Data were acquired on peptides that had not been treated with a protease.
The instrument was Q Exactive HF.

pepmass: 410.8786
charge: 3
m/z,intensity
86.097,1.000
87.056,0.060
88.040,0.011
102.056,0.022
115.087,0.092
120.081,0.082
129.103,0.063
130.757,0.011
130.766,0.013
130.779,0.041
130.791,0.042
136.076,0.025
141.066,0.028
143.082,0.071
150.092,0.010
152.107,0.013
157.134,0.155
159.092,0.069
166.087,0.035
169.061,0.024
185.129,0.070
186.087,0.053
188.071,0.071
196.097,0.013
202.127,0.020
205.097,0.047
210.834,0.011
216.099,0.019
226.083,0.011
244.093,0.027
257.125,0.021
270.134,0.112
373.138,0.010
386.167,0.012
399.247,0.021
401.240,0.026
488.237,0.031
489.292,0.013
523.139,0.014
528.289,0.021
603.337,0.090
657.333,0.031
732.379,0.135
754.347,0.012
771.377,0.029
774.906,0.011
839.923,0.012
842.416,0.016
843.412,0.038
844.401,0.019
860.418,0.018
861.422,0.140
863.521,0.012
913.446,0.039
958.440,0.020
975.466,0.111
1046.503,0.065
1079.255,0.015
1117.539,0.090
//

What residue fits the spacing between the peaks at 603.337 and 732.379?
Observed 129.042, residue mass 129.043, matched to glutamate (E).

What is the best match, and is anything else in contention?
{"IAANEENRKW": "99%"}

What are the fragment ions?
- immonium L/I, 86.10
- immonium N, 87.06
- immonium E, 102.06
- int(AA-CO), 115.09
- int(AA), 143.08
- a2, 157.13
- immonium W, 159.09
- b2, 185.13
- int(AN), 186.09
- y1, 205.10
- int(NE-CO), 216.10
- int(NE-H2O), 226.08
- int(NE), 244.09
- int(AAN), 257.13
- int(NEE), 373.14
- int(AANE), 386.17
- int(NRK), 399.25
- y7^2+, 488.24
- y3, 489.29
- int(ENRK), 528.29
- y4, 603.34
- y5, 732.38
- y6-H2O, 843.41
- y6-NH3, 844.40
- y6, 861.42
- y7-NH3, 958.44
- y7, 975.47
- y8, 1046.50
- y9, 1117.54